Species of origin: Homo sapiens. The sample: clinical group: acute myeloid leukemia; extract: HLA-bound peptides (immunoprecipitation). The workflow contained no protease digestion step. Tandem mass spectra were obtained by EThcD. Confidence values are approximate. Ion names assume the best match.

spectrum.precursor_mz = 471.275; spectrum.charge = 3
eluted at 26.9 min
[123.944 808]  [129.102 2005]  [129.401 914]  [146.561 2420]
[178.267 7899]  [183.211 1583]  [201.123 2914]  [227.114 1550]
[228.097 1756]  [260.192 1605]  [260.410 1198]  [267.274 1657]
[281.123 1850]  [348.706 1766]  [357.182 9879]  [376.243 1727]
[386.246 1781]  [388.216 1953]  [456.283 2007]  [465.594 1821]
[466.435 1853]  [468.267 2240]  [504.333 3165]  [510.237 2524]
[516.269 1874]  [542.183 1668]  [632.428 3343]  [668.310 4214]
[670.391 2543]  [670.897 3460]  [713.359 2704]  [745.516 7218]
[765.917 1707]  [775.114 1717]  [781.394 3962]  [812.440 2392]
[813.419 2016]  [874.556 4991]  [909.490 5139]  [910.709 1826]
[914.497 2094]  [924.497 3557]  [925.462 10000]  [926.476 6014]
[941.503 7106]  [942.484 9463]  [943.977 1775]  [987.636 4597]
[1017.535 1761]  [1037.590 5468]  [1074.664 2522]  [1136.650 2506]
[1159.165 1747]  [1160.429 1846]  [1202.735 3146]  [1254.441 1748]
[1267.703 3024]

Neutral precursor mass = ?
The neutral mass is 1410.803 Da, from (m/z − 1.00728) × 3.

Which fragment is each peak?
  227.114 y2
  376.243 c3
  465.594 precursor-NH3^3
  504.333 c4
  632.428 c5
  668.310 z6
  670.391 c11^2
  670.897 c11^2 13C
  745.516 c6
  781.394 z7
  874.556 c7
  909.490 z8
  987.636 c8
  1037.590 z9
  1074.664 c9
  1136.650 z10
  1202.735 c10
  1267.703 z11

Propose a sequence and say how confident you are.
- KMVKKIEISQHA: 0.99

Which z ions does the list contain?
z6, z7, z8, z9, z10 and z11.

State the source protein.
Large ribosomal subunit protein eL43 (RPL37A, P61513), residues 24 to 35.

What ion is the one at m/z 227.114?
At m/z 227.114: y2, corresponding to the last 2 residues (HA), charge 1+.

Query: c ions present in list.
c3, c4, c5, c6, c7, c8, c9, c10 and c11.